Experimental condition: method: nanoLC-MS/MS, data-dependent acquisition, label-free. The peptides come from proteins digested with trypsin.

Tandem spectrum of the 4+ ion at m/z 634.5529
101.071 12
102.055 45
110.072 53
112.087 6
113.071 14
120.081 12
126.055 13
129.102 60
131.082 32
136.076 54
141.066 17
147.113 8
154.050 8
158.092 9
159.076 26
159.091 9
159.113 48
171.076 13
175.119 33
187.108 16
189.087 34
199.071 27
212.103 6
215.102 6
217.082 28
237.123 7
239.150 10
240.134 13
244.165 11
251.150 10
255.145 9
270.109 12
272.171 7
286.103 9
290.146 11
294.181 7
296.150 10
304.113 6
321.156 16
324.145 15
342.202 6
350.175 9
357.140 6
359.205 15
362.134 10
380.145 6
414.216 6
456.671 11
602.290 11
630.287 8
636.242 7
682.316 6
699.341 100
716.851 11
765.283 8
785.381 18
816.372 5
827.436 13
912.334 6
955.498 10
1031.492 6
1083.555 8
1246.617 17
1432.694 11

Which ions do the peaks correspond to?
y1 +R (175.119) | y2 +P (272.171) | y3 +S (359.205) | y5 +NE (602.290) | y6 +P (699.341) | y6 2+ (350.175) | y7 +K (827.436) | y8 +Q (955.498) | y9 +Q (1083.555) | y10 +Y (1246.617) | y11 +W (1432.694) | y11 2+ (716.851) | y12 2+ +H (785.381) | y16 2+ (1031.492) | b2 +AS (159.076) | y1-NH3 (158.092) | y2-NH3 (255.145) | y6-NH3 (682.316) | b2-H2O (141.066) | b3-H2O (270.109) | b4-H2O (357.140) | a2 (131.082) | SV-CO internal (159.113) | SV internal (187.108) | SE-CO internal (189.087) | SE-H2O internal (199.071) | PN internal (212.103) | VD internal (215.102) | SE internal (217.082) | LH internal (251.150) | SES-H2O internal (286.103) | HW-CO internal (296.150) | SES internal (304.113) | HW internal (324.145) | DTY-H2O internal (362.134) | DTY internal (380.145) | YLH internal (414.216) | immonium Q (101.071) | immonium E (102.055) | immonium H (110.072) | immonium R-NH3 (112.087) | immonium Y (136.076) | immonium W (159.091)

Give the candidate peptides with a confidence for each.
{"ASESVDTYLHWYQQKPNESPR": "99%"}

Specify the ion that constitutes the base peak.
m/z 699.341 corresponds to y6, i.e. the last 6 residues (PNESPR), charge 1+.

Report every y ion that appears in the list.
y1, y2, y3, y5, y6, y7, y8, y9, y10, y11, y12 and y16.